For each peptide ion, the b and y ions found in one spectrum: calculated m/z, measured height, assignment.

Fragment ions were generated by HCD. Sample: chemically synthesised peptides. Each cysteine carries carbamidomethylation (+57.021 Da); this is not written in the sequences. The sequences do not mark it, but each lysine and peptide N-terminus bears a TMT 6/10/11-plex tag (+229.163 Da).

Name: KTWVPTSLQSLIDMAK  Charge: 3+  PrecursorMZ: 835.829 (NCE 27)
376.2757 34 y1
437.7812 7 b3++
447.3128 41 y2
487.3154 71 b4++
535.8418 6 b5++
578.3533 33 y3
586.3656 7 b6++
629.8817 17 b7++
686.4236 31 b8++
693.3802 100 y4
750.4529 91 b9++
766.9314 23 y12++
793.9689 86 b10++
806.4644 81 y5
850.5110 98 b11++
907.0530 88 b12++
919.5484 24 y6
964.5665 67 b13++
973.6235 31 b4
1006.5804 36 y7
1030.0868 25 b14++
1065.6053 21 b15++
1134.6390 14 y8
1247.7230 6 y9
1532.8556 11 y12

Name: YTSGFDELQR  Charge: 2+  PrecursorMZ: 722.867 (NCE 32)
175.1190 53 y1
303.1775 7 y2
393.2336 40 b1
416.2616 33 y3
494.2812 20 b2
545.3042 100 y4
581.3132 13 b3
638.3347 13 b4
785.4031 20 b5
864.4210 13 y7
900.4301 100 b6
951.4531 20 y8
1029.4727 73 b7
1052.5007 47 y9
1142.5568 27 b8
1270.6154 20 b9

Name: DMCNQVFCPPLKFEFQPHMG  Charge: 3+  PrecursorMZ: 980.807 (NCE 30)
344.1387 21 y3
345.1971 23 b1
441.1915 75 y4
476.2376 9 b2
636.2683 10 b3
716.3185 7 y6
750.3112 13 b4
878.3698 51 b5
908.9575 8 y13++
977.4382 59 b6
1048.5303 10 b13++
1113.0515 38 b14++
1124.5066 38 b7
1186.5857 24 b15++
1250.6150 100 b16++
1284.5372 41 b8
1656.8770 15 y12